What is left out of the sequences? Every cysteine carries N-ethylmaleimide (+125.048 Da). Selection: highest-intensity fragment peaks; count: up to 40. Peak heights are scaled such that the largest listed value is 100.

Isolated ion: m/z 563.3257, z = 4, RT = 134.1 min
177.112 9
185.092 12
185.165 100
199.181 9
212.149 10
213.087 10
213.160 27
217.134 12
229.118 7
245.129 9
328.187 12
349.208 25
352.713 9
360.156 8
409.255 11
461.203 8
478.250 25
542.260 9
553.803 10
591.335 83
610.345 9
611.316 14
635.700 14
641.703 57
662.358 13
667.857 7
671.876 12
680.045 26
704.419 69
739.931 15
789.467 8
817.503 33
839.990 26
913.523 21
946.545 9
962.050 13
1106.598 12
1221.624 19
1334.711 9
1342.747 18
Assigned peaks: 185.165 is a2; 591.335 is y5; 704.419 is y6; 641.703 is y17 3+; 817.503 is y7; 213.160 is b2; 839.990 is y15 2+; 680.045 is y18 3+; 349.208 is y3; 478.250 is y4; 913.523 is y16 2+; 1342.747 is y12; 739.931 is y13 2+; 962.050 is y17 2+; 671.876 is y12 2+; 217.134 is int PF-CO; 328.187 is b3; 185.092 is int DP-CO; 409.255 is y7 2+; 213.087 is int DP; 212.149 is y2; 245.129 is int PF; 946.545 is y8; 352.713 is y6 2+; 461.203 is int DPFT; 360.156 is int DPF; 789.467 is y14 2+; 229.118 is int ID
Likeliest peptide: VIDPFTVK(+8)PLDAELIIEHGK(+8), probability 0.99
Modified residues: a heavy SILAC label on K8 and a heavy SILAC label on K20
Calculated mass: 2249.2642 Da
Bonds covered: 14 of 19
Protein match: transketolase (Tkt, Q9VHN7)
Species: Drosophila melanogaster
Measured neutral mass: 2249.274 Da

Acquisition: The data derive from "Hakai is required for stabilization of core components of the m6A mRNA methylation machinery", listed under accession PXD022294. Derived from Drosophila melanogaster. Recorded for this sample: strain: S2R+; material: cells; silac mix: Hakai knockdown (heavy) vs lacZ control knockdown (light), forward. The peptides result from digestion with trypsin. Mass spectrometer Q Exactive Plus, fragmentation HCD.